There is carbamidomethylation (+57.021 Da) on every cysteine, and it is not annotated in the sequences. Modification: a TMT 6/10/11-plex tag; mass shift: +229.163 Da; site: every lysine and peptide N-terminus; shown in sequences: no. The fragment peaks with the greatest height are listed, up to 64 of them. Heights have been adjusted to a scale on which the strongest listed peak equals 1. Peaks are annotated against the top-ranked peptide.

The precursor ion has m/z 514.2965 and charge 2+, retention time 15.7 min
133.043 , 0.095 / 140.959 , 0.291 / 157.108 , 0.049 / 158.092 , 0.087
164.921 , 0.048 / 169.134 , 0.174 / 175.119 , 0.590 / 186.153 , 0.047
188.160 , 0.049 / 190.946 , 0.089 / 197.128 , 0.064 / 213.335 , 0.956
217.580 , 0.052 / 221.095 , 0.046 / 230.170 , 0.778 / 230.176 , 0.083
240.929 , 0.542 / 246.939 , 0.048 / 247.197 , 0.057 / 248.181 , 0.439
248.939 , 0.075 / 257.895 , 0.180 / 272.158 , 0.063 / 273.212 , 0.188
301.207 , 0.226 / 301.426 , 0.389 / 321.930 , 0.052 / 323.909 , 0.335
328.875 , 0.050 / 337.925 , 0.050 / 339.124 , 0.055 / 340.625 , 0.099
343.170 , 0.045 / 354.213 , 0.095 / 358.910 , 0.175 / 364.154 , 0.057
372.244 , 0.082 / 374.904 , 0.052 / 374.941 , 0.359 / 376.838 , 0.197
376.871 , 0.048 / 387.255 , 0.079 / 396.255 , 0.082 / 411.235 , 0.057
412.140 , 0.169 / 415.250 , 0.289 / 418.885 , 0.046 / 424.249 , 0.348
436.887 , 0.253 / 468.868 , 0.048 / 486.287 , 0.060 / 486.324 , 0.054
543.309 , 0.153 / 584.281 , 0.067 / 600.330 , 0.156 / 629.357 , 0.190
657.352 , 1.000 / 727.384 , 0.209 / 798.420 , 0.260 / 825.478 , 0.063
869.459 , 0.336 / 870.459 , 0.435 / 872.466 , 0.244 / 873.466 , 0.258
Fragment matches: 175.119 = y1 +R, 727.384 = y9, 301.207 = b1 +A, 372.244 = b2 +A, 486.287 = b4 +GG, 543.309 = b5 +G, 600.330 = b6 +G, 657.352 = b7 +G, 157.108 = y1-H2O, 158.092 = y1-NH3, 354.213 = y3-NH3, 411.235 = y4-NH3, 273.212 = a1, 629.357 = a7, 230.170 = cleaved tag
Proposed peptide: AAGGGGGPVR
Confidence: high, 99%
Molecular formula: C40[13C]4H75N14[15N]O13; Calculated mass: 1026.5773 Da; Matched intensity: 32%; Backbone bonds with an ion: 7 of 9; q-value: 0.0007; Observed mass: 1026.578 Da; Order taken from the database: P8-V9

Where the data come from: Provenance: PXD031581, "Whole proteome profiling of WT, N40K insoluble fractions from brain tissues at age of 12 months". The sample was prepared from Mus musculus. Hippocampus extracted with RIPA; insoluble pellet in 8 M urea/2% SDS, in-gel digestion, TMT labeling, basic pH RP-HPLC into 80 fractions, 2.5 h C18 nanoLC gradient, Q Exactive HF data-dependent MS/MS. Digestion protease: trypsin. MS instrument: Q Exactive HF | fragmentation: HCD.